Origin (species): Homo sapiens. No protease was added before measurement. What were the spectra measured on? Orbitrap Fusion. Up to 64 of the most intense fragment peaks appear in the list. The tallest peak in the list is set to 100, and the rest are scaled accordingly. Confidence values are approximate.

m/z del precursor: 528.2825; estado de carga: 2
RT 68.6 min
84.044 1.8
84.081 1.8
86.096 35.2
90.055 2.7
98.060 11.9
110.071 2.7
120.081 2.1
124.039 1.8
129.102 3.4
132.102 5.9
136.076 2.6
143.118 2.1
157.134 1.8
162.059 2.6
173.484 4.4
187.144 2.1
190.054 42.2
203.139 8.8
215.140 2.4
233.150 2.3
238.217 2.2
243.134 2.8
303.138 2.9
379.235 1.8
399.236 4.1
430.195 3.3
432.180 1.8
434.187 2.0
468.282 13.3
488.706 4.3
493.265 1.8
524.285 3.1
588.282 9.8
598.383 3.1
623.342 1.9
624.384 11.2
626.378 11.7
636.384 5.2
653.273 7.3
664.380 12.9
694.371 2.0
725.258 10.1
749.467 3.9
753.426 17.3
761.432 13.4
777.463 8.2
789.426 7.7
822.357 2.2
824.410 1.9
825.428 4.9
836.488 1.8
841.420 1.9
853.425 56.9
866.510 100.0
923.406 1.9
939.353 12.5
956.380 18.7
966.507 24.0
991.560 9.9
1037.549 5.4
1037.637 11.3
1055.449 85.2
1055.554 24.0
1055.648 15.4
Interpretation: [Acetyl]-M[Oxidation]LERPPALA [firm]
Chemical formula: C46H78N12O14S
Intensity explained: 55%
Cleavages seen: 6 of 8
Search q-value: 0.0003
Protein: Membrane-associated tyrosine- and threonine-specific cdc2-inhibitory kinase (PKMYT1, Q99640)
Location: 1-9
Species: Homo sapiens
Neutral mass: 1054.550 Da
Fragment annotation:
84.044 1.8 [Imm-E-H2O]
84.081 1.8 [?]
86.096 35.2 [Imm-L/I]
90.055 2.7 [y1]
98.060 11.9 [?]
110.071 2.7 [?]
120.081 2.1 [?]
124.039 1.8 [?]
129.102 3.4 [?]
132.102 5.9 [?]
136.076 2.6 [?]
143.118 2.1 [?]
157.134 1.8 [?]
162.059 2.6 [a1]
173.484 4.4 [?]
187.144 2.1 [?]
190.054 42.2 [b1]
203.139 8.8 [y2]
215.140 2.4 [int(LE-CO)]
233.150 2.3 [?]
238.217 2.2 [?]
243.134 2.8 [int(LE)]
303.138 2.9 [b2]
379.235 1.8 [int(PPAL)]
399.236 4.1 [int(LER)]
430.195 3.3 [?]
432.180 1.8 [b3]
434.187 2.0 [?]
468.282 13.3 [y5]
488.706 4.3 [?]
493.265 1.8 [?]
524.285 3.1 [b4-CH4SO]
588.282 9.8 [b4]
598.383 3.1 [?]
623.342 1.9 [?]
624.384 11.2 [y6]
626.378 11.7 [?]
636.384 5.2 [?]
653.273 7.3 [?]
664.380 12.9 [?]
694.371 2.0 [?]
725.258 10.1 [?]
749.467 3.9 [?]
753.426 17.3 [y7]
761.432 13.4 [?]
777.463 8.2 [?]
789.426 7.7 [b7-CH4SO]
822.357 2.2 [?]
824.410 1.9 [?]
825.428 4.9 [a7]
836.488 1.8 [?]
841.420 1.9 [?]
853.425 56.9 [b7]
866.510 100.0 [y8]
923.406 1.9 [?]
939.353 12.5 [?]
956.380 18.7 [?]
966.507 24.0 [b8]
991.560 9.9 [?]
1037.549 5.4 [?]
1037.637 11.3 [?]
1055.449 85.2 [?]
1055.554 24.0 [parent]
1055.648 15.4 [?]